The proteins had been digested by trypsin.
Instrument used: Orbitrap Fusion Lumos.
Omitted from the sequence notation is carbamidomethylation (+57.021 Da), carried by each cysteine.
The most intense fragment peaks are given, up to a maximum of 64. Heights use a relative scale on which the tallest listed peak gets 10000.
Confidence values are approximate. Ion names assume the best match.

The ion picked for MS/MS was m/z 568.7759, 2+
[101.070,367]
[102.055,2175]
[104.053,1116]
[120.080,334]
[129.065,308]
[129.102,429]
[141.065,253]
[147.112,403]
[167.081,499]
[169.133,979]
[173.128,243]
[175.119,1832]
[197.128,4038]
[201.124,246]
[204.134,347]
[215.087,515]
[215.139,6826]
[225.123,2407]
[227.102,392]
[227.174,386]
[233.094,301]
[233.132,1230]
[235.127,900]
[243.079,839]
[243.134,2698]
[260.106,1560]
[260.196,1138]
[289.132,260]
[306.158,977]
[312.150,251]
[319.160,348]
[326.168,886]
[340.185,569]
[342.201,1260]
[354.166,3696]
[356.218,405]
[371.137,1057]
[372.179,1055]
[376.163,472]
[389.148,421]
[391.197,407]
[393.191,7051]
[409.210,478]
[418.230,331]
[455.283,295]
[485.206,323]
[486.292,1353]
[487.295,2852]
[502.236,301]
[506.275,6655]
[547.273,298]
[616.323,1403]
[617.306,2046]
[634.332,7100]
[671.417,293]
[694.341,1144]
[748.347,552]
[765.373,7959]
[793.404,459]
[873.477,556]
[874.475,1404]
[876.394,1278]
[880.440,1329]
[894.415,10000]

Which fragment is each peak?
101.070 [imm(Q)] | 102.055 [a1+] | 104.053 [imm(M)] | 173.128 [internal-IS-CO] | 175.119 [y1+] | 201.124 [internal-IS] | 215.139 [a2+] | 225.123 [b2-H2O+] | 243.134 [b2+] | 260.106 [internal-MQ] | 289.132 [y2-NH3+] | 306.158 [y2+] | 354.166 [b3-H2O+] | 371.137 [internal-EMQ-H2O] | 372.179 [b3+] | 376.163 [y3-NH3+] | 389.148 [internal-EMQ] | 393.191 [y3+] | 485.206 [b4-H2O+] | 502.236 [internal-LEMQ] | 506.275 [y4+] | 616.323 [y5-H2O+] | 617.306 [y5-NH3+] | 634.332 [y5+] | 748.347 [y6-NH3+] | 765.373 [y6+] | 894.415 [y7+]

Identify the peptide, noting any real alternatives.
1. ELEMQISMR (99%)

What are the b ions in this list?
b2 and b3.